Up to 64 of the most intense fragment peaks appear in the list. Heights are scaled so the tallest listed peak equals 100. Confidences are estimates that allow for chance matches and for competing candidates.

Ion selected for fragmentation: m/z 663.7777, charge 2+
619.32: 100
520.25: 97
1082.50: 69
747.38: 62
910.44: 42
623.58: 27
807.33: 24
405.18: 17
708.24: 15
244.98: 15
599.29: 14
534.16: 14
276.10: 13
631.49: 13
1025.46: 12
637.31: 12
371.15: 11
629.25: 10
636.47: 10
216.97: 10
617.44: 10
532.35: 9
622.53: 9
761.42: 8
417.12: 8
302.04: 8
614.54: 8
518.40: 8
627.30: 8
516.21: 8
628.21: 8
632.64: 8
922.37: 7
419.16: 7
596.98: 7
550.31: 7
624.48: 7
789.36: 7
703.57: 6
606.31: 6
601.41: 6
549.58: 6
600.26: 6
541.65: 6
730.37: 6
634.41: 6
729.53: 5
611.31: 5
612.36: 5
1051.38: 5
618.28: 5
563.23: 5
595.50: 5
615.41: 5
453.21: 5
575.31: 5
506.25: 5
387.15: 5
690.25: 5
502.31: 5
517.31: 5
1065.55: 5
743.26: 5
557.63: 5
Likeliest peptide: DEGS(fo)YQVDETR, probability 0.90
PTMs: formylation on S4
Chemical formula: C53H79N15O25
Monoisotopic mass: 1325.5372 Da
Precursor error: +2.8 ppm
Share of listed intensity explained: 63%
Bonds covered: 9 of 10
Precursor neutral mass: 1325.541 Da
Order taken from the database: T10-R11
Assignments: 216.97 (a2+) | 244.98 (b2+) | 276.10 (y2+) | 302.04 (b3+) | 387.15 (y3-H2O+) | 405.18 (y3+) | 417.12 (b4+) | 502.31 (y4-H2O+) | 520.25 (y4+) | 606.31 (y10++) | 619.32 (y5+) | 690.25 (b6-H2O+) | 708.24 (b6+) | 730.37 (y6-NH3+) | 747.38 (y6+) | 789.36 (b7-H2O+) | 807.33 (b7+) | 910.44 (y7+) | 922.37 (b8+) | 1025.46 (y8+) | 1051.38 (b9+) | 1065.55 (y9-NH3+) | 1082.50 (y9+)

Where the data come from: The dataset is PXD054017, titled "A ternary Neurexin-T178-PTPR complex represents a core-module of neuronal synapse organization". Species in the dataset: Mus musculus and Rattus norvegicus. Sample details: material: brain membrane fraction; treatment: affinity purification with anti-NRX1-3; method: Orbitrap Elite, CID top10. Proteolytic enzyme: trypsin. Ion dissociation was performed by CID. MS2 resolution: low (0.5 m/z tolerance).